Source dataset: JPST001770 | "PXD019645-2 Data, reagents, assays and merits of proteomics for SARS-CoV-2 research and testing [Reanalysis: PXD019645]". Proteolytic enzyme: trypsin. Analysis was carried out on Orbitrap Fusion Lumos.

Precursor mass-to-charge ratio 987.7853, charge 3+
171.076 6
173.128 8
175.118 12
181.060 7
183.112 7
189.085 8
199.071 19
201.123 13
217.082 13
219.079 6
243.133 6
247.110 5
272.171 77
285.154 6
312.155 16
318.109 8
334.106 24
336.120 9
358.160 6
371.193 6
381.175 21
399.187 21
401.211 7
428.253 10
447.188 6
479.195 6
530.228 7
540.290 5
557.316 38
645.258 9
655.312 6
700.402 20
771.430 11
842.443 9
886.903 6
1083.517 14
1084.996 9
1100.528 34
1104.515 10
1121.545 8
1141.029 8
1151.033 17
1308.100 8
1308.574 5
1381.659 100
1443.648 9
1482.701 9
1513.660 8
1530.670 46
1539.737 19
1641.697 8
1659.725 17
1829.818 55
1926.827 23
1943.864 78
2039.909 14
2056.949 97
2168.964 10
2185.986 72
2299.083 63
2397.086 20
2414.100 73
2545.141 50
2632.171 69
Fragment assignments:
m/z 175.12: y1+ +R
m/z 272.17: y2+ +P
m/z 401.21: y3+ +E
m/z 557.32: y4+ +R
m/z 842.44: y7+ +AVD
m/z 1100.53: y9+ +EE
m/z 1443.65: y13+
m/z 1530.67: y14+ +S
m/z 1659.73: y15+ +E
m/z 886.90: y16++ +L
m/z 1829.82: y17+ +G
m/z 1943.86: y18+ +N
m/z 2056.95: y19+ +L
m/z 2185.99: y20+ +E
m/z 2299.08: y21+ +L
m/z 2414.10: y22+ +D
m/z 2545.14: y23+ +M
m/z 2632.17: y24+ +S
m/z 217.08: b2+ +ES
m/z 540.29: y4-NH3+
m/z 655.31: y5-NH3+
m/z 1513.66: y14-NH3+
m/z 1641.70: y15-H2O+
m/z 1926.83: y18-NH3+
m/z 2039.91: y19-NH3+
m/z 2168.96: y20-NH3+
m/z 1141.03: y21-H2O++
m/z 2397.09: y22-NH3+
m/z 199.07: b2-H2O+
m/z 312.16: b3-H2O+
m/z 399.19: b4-H2O+
m/z 530.23: b5-H2O+
m/z 645.26: b6-H2O+
m/z 189.09: a2+
m/z 173.13: internal SL-CO
m/z 183.11: internal SL-H2O
m/z 201.12: internal SL
m/z 219.08: internal SM
m/z 243.13: internal LE
m/z 285.15: internal LNG
m/z 334.11: internal SMD
m/z 358.16: internal DLE
m/z 447.19: internal LSMD
Rank 1: ESLSMDLELNGLESGNGDEEAVDREPR
Assignment confidence: 0.99
Close rivals: none close
Mods: none; Molecular formula: C119H193N35O51S; Calculated monoisotopic mass: 2960.3305 Da; Precursor error: +1.2 ppm; Matched intensity: 78%; Bonds covered: 19 of 26; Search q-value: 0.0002; Order taken from the database: E1-S2, G15-D18, A21-D23